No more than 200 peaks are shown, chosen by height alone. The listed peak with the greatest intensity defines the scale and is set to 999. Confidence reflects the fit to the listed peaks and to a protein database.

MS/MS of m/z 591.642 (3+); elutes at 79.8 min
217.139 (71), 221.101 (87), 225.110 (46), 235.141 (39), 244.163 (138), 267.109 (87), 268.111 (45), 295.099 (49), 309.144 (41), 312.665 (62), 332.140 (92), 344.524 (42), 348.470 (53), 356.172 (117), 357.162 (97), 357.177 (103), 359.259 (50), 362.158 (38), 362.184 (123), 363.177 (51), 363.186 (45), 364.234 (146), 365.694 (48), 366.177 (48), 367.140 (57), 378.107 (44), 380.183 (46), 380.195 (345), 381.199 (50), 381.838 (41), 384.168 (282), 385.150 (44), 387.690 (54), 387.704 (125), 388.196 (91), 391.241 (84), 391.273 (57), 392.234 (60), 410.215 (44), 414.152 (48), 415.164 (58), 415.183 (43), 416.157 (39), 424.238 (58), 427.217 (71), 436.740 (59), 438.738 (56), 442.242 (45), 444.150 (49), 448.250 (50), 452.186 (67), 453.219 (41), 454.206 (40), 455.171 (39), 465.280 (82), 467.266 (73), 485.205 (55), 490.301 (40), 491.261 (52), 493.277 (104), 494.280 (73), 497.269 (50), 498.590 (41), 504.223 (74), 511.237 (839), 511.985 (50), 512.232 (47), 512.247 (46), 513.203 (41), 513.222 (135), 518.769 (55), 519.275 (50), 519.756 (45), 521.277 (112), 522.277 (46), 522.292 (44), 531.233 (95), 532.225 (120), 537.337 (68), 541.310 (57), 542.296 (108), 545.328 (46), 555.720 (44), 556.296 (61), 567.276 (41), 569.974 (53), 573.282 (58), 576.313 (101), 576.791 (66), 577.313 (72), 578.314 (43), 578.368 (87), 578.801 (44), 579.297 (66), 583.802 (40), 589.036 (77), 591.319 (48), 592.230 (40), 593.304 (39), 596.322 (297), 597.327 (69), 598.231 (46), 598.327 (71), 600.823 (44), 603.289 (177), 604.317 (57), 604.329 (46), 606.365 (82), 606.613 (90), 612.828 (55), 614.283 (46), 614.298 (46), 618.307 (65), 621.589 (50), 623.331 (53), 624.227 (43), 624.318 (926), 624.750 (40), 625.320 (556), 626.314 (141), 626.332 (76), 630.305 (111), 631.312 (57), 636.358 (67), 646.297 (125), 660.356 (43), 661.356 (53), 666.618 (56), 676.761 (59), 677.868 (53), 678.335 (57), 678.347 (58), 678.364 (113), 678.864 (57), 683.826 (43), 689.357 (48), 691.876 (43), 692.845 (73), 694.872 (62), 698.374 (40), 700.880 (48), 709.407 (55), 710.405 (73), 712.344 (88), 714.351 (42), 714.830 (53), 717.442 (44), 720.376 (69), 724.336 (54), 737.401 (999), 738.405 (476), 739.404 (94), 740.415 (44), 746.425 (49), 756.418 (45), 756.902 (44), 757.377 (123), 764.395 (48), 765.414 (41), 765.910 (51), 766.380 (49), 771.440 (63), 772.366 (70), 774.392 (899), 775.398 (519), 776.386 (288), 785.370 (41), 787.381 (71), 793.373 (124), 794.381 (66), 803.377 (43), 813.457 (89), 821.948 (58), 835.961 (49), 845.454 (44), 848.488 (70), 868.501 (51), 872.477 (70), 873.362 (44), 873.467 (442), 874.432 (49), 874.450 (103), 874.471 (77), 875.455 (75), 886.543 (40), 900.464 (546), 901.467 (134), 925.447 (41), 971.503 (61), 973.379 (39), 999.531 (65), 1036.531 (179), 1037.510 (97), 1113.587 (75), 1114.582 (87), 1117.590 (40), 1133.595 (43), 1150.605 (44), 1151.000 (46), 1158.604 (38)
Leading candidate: MLEHLIYVNT[-18.0106]WFPK (prob. 0.75)
Observed mass: 1771.904 Da
Interpreted peaks:
mz,ion
244.163,y2
391.241,y3
660.356,y5
774.392,y6
387.704,y6^2
873.467,y7
1036.531,y8
518.769,y8^2
511.237,b4
624.318,b5
312.665,b5^2
737.401,b6
900.464,b7
999.531,b8
1113.587,b9
757.377,y6-17
623.331,y10-17^2
691.876,y11-17^2
356.172,b3-18
491.261,b8-18^2
217.139,a2
596.322,a5
709.407,a6
872.477,a7
267.109,int. EH
362.184,int. LEH-18
364.234,int. HLI
380.195,int. LEH
384.168,int. NT[-18.0106]W
493.277,int. LEHL
363.186,int. LEH-18 M+1
381.199,int. LEH M+1
519.275,y8^2 M+1
597.327,a5 M+1
625.320,b5 M+1
738.405,b6 M+1
739.404,b6 M+2
775.398,y6 M+1
874.471,y7 M+1
901.467,b7 M+1
1114.582,b9 M+1

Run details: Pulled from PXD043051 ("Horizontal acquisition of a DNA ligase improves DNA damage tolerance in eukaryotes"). This sample is of Adineta vaga origin. The sample: material: whole animal soluble protein extract. Proteolytic enzyme: trypsin. MS instrument: timsTOF Pro.